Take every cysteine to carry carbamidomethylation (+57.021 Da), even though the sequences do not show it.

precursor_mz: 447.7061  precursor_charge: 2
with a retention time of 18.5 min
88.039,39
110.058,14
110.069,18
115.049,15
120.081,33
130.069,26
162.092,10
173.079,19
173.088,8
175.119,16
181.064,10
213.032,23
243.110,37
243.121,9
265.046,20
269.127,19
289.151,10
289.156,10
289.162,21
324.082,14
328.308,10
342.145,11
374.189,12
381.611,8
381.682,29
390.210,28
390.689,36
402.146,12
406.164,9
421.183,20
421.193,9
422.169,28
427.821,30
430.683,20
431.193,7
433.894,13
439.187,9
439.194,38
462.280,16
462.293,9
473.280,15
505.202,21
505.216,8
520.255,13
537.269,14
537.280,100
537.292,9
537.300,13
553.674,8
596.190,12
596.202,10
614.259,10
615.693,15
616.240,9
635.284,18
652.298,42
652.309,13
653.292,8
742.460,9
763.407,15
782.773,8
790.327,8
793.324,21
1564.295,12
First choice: NQDFTNR (confidence 99%)
Mods: none
Formula: C36H55N13O14
Monoisotopic mass: 893.3991 Da
Matched intensity: 39%
Source protein: Fibrinogen alpha chain (FGA, P02671)
Location: 78-84
Precursor neutral mass: 893.398 Da
Cleavage: one end was not made by the enzyme
Matched peaks:
m/z 88.039: Imm-D
m/z 120.081: Imm-F
m/z 175.119: y(1)
m/z 243.110: b(2)
m/z 289.162: y(2)
m/z 381.682: y(6)-H2O^2
m/z 390.210: y(3)
m/z 390.689: y(6)^2
m/z 439.194: p-NH3^2
m/z 505.202: b(4)
m/z 520.255: y(4)-NH3
m/z 537.280: y(4)
m/z 635.284: y(5)-NH3
m/z 652.309: y(5)

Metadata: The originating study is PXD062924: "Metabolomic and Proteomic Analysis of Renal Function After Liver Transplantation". The sample was taken from Homo sapiens. The digest was prepared with trypsin. Method used for fragmentation: CID.